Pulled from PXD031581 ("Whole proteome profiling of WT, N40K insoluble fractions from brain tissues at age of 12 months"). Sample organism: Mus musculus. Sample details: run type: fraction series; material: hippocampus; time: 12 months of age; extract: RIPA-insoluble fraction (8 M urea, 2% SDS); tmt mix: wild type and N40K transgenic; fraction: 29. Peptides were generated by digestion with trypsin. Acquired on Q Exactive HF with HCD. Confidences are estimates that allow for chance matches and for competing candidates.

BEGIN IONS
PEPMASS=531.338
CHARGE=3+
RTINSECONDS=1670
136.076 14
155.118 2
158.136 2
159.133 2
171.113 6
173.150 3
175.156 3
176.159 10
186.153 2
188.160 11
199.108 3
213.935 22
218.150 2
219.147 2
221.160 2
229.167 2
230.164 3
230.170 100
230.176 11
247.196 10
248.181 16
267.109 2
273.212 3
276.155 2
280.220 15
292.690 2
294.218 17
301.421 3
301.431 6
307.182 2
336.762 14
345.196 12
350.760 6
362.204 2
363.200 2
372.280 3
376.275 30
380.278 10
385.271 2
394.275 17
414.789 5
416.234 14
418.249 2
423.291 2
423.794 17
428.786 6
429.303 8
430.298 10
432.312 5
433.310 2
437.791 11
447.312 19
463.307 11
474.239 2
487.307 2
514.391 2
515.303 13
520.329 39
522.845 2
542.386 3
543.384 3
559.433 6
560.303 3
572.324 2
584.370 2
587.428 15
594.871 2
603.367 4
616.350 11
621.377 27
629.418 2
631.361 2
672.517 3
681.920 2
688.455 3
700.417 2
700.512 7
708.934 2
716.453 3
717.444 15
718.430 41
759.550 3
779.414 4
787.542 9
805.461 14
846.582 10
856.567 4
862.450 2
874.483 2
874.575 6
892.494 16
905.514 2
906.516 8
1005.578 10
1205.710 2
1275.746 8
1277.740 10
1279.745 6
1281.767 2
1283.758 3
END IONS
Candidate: [+229.1629]-K[+229.1629]ISSPTGSK[+229.1629]
ID confidence: 99%
Molecular formula: C62[13C]12H129N14[15N]3O20 | Backbone bonds with an ion: 8 of 8 | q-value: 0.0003 | Protein match: Prohibitin-2 (Phb2, O35129) | Protein positions: 89-97 | Measured neutral mass: 1590.992 Da
Identified fragments:
mz,ion
230.170,intact tag
718.430,y5
520.329,y3
376.275,y1
621.377,y4
394.275,b3^2+
294.218,b1^2+
892.494,y7
587.428,b1
805.461,y6
463.307,y2
437.791,b4^2+
846.582,a4
1005.578,y8
787.542,b3
700.512,b2
428.786,b4-18^2+
350.760,b2^2+
559.433,a1
874.575,b4
603.367,y4-18
856.567,b4-18
672.517,a2
759.550,a3
874.483,y7-18
385.271,b3-18^2+
700.417,y5-18